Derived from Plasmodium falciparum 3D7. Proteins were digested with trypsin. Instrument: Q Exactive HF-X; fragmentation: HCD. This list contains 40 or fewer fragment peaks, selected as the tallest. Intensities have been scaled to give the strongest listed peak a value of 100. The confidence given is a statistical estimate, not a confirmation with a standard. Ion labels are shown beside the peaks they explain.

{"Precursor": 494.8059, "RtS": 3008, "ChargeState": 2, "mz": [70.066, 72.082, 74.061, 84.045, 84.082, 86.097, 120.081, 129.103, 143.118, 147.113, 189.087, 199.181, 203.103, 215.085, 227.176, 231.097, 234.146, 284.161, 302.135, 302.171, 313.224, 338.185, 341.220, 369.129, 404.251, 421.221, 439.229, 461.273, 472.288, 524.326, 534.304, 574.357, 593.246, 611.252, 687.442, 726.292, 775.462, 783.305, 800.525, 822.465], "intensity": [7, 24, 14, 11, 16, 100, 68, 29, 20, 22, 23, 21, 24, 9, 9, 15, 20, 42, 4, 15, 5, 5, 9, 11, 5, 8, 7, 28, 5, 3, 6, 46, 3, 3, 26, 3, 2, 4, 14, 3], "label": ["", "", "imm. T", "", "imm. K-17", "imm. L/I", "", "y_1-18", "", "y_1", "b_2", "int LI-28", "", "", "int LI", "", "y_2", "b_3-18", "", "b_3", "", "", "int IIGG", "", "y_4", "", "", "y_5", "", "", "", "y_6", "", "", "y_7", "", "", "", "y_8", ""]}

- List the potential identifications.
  {"STLIIGGISK": "99%"}

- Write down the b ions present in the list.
  b2 and b3.

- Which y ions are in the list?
  y1, y2, y4, y5, y6, y7 and y8.

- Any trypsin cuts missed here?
  It has none.